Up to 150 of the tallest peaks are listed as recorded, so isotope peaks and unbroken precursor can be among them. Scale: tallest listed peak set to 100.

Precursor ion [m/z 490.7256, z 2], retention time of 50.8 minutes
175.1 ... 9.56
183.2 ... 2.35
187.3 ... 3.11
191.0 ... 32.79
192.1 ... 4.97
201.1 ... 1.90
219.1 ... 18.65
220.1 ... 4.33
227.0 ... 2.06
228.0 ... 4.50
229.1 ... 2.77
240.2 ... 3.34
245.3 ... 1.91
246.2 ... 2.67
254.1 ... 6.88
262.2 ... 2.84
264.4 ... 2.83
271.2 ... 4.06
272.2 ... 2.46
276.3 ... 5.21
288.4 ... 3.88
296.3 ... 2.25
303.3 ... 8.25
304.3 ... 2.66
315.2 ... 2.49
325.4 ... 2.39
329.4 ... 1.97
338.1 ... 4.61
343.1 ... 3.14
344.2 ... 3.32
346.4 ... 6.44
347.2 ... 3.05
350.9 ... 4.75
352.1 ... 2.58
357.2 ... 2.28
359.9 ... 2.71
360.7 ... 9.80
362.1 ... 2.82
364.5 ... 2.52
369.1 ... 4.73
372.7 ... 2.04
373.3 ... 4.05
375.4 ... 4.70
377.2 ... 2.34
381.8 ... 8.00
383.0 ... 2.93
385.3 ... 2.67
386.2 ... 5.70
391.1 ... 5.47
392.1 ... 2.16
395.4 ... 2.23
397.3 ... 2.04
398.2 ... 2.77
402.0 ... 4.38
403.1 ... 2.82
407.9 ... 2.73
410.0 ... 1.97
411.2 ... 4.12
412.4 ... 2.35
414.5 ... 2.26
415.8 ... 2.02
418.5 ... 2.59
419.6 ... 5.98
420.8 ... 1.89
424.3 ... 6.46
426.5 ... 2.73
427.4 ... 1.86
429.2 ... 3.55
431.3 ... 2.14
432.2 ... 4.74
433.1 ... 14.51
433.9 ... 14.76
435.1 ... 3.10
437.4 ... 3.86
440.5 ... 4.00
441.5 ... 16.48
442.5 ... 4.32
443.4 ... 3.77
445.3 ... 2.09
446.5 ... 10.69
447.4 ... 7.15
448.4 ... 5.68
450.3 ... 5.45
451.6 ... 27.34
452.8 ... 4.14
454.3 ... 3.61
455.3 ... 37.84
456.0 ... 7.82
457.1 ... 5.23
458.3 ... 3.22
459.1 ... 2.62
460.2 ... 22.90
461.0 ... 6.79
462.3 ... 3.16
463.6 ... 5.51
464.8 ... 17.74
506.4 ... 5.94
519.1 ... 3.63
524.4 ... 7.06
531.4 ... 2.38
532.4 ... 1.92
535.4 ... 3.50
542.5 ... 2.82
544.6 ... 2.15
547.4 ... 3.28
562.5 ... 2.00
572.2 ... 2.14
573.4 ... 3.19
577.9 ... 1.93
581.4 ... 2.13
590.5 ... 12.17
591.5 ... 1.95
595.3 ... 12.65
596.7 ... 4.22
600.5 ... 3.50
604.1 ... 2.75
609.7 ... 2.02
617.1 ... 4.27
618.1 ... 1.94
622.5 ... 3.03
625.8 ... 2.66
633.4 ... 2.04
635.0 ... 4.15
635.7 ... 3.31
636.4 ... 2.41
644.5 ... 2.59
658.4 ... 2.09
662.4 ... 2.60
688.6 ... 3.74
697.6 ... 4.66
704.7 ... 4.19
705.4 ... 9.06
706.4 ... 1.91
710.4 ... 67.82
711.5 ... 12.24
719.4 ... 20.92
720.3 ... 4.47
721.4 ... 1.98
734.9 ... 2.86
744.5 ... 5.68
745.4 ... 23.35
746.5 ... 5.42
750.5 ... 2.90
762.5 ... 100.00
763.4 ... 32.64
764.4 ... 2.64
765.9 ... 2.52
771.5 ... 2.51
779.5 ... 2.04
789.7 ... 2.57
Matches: {"AFGDDEK[Carbamyl]R": "probable"}
Formula: C40H61N13O16; Theoretical neutral mass: 979.4359 Da; Matched intensity: 31%; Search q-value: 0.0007; Measured neutral mass: 979.437 Da; Residues the ladder does not order: D5-K7
Assigned peaks:
175.1 y1
590.5 y4
705.4 y5
762.5 y6
381.8 y6 2+
455.3 y7 2+
219.1 b2
745.4 y6-NH3
446.5 y7-H2O 2+
191.0 a2
591.5 y4 M+1
706.4 y5 M+1
746.5 y6-NH3 M+1
763.4 y6 M+1

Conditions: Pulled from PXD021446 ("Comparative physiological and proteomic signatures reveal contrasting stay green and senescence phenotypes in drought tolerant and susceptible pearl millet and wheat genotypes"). The study's record names Triticum aestivum and [Pennisetum] glaucum subsp. monodii. Sample details: extract: total protein, SDS-PAGE pre-fractionated, in-gel tryptic digest. The proteins underwent trypsin digestion. Mass spectrometer: LTQ Orbitrap Elite. Fragmentation method: CID. Low-resolution MS/MS; allow 0.5 m/z on fragment masses.